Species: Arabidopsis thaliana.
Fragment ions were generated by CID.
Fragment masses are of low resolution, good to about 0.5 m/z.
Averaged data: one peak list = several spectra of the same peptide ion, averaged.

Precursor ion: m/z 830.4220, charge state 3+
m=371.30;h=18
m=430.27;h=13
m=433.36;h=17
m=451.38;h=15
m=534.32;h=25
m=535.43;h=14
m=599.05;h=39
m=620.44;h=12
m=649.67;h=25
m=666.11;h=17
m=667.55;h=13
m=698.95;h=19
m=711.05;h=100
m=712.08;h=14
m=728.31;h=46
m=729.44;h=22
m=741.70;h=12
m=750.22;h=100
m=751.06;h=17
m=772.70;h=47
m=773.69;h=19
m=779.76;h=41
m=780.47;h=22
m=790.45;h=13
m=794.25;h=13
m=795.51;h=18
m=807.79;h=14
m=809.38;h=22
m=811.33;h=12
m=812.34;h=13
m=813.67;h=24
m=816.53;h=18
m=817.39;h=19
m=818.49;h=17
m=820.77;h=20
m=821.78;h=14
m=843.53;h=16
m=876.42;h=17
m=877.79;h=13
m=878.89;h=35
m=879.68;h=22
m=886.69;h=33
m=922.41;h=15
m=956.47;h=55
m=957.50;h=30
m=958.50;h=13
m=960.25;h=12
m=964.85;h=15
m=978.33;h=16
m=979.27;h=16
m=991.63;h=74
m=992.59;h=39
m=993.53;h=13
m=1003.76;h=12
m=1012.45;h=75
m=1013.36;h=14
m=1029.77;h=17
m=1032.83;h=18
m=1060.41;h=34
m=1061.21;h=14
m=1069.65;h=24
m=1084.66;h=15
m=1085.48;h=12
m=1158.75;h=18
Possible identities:
#1 (itraq8)-QWQEDPANFIIDGHYPVR - secure
Modifications: an iTRAQ 8-plex tag on the N-terminus; Calculated monoisotopic mass: 2488.2442 Da; Backbone bonds with an ion: 10 of 17; Protein's organism: Arabidopsis thaliana; Residues the ladder does not order: W2-E4, P6-A7, N8-F9, G13-H14, P16-R18
Annotated peaks: 371.30 [y3], 433.36 [b1], 534.32 [y4], 666.11 [y11^2], 711.05 [b9^2], 728.31 [y6], 750.22 [y13^2], 807.79 [y14^2], 843.53 [y7], 876.42 [b4], 956.47 [y8], 957.50 [y8 M+1], 991.63 [b5], 992.59 [b5 M+1], 1060.41 [b15^2], 1069.65 [y9]